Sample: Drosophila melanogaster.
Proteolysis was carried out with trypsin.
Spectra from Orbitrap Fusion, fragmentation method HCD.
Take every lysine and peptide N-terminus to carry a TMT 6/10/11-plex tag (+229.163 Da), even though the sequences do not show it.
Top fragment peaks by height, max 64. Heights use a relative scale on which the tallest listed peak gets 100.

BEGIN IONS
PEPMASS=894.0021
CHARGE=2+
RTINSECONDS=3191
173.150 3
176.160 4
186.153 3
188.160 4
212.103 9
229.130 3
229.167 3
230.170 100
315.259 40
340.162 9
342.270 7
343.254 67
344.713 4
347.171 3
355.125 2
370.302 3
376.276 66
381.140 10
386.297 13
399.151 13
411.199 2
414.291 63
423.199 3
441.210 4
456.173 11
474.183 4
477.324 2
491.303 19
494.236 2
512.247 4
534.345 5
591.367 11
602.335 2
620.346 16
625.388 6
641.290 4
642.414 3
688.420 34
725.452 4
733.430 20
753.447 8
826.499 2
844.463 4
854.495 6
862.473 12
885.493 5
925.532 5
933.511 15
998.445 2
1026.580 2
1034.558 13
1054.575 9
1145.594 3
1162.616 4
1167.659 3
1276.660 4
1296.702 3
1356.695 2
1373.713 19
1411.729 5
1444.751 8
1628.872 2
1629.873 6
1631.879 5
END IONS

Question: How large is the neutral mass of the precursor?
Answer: The calculation (m/z − 1.00728) × 2 returns 1785.990 Da.

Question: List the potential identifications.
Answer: IAPNQTAELEDK
Match probability: 0.99

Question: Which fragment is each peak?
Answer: y1 (376.276) | y2 (491.303) | y3 (620.346) | y4 (733.430) | y5 (862.473) | y6 (933.511) | y7 (1034.558) | y8 (1162.616) | y9 (1276.660) | y10 (1373.713) | y11 (1444.751) | b1 (343.254) | b2 (414.291) | b4 (625.388) | b5 (753.447) | b6 (854.495) | b7 (925.532) | b8 (1054.575) | b9 (1167.659) | b10 (1296.702) | b11 (1411.729) | y3-H2O (602.335) | y5-H2O (844.463) | y8-NH3 (1145.594) | y10-NH3 (1356.695) | a1 (315.259) | a2 (386.297) | a5 (725.452) | a6 (826.499) | a8 (1026.580) | prec-NH3++ (885.493) | internal PN (212.103) | internal PNQ (340.162) | internal APNQ (411.199) | internal PNQT (441.210) | internal PNQTA (512.247) | internal PNQTAE (641.290) | whole tag (230.170)

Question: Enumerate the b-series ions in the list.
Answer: b1, b2, b4, b5, b6, b7, b8, b9, b10 and b11.

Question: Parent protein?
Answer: Protein 4.1 homolog (cora, Q9V8R9), residues 178 to 189 (shared; other genes: 1).

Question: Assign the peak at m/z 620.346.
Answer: m/z 620.346 is labelled y3, which refers to the last 3 residues (EDK), charge 1+.

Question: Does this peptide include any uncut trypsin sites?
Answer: Count: 0.